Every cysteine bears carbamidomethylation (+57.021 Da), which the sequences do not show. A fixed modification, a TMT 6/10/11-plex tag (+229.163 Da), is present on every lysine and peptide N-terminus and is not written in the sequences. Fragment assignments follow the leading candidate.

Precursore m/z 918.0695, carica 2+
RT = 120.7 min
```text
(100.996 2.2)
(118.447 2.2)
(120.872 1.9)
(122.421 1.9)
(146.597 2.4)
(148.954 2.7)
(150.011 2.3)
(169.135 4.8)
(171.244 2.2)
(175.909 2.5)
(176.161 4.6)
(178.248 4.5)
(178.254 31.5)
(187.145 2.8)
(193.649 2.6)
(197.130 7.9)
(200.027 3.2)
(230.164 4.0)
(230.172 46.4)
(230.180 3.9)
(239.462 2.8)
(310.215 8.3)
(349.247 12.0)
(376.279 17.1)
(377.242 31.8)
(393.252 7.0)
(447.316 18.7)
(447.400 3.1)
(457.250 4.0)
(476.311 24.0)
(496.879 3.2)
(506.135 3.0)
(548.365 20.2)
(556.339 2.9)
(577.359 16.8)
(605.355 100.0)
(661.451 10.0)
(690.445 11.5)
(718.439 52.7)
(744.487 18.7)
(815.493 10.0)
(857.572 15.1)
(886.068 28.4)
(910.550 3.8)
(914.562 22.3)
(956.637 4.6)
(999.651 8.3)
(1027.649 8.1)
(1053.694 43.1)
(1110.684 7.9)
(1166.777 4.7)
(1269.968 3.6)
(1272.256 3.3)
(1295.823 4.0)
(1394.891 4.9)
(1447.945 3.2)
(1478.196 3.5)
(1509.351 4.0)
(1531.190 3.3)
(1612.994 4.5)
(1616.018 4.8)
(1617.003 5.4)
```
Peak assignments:
376.279 → y1
447.316 → y2
548.365 → y3
661.451 → y4
377.242 → b1
476.311 → b2
605.355 → b3
718.439 → b4
815.493 → b5
914.562 → b6
1027.649 → b7
744.487 → y5-CH4SO
857.572 → y6-CH4SO
956.637 → y7-CH4SO
1053.694 → y8-CH4SO
1166.777 → y9-CH4SO
1295.823 → y10-CH4SO
1394.891 → y11-CH4SO
1110.684 → b8-CH4SO
349.247 → a1
577.359 → a3
690.445 → a4
999.651 → a7
886.068 → precursor-CH4SO++
169.135 → internal PV-CO
197.130 → internal PV
310.215 → internal LPV
457.250 → internal PVIM[Oxidation]
230.172 → whole tag
Peptide matches:
  FVELPVIM[Oxidation]LTAK (prob. 99%)
PTMs: oxidation on M8; Theoretical neutral mass: 1834.1044 Da; Cleavages seen: 11 of 11; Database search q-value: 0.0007; From protein: Stage 0 sporulation protein A homolog (Dhaf_4050, B8FT44); Organism: Desulfitobacterium hafniense; Observed mass: 1834.124 Da; Order not shown by the fragments: none

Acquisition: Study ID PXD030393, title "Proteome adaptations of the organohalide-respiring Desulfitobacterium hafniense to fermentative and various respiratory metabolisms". The sample was obtained from Desulfitobacterium hafniense DCB-2. Conditions of this sample: strain: DCB-2; material: cells; extract: OFF-Gel peptide fraction; fraction: 07. Cleavage enzyme: trypsin. Fragmentation by HCD; spectra measured on Orbitrap Fusion Lumos.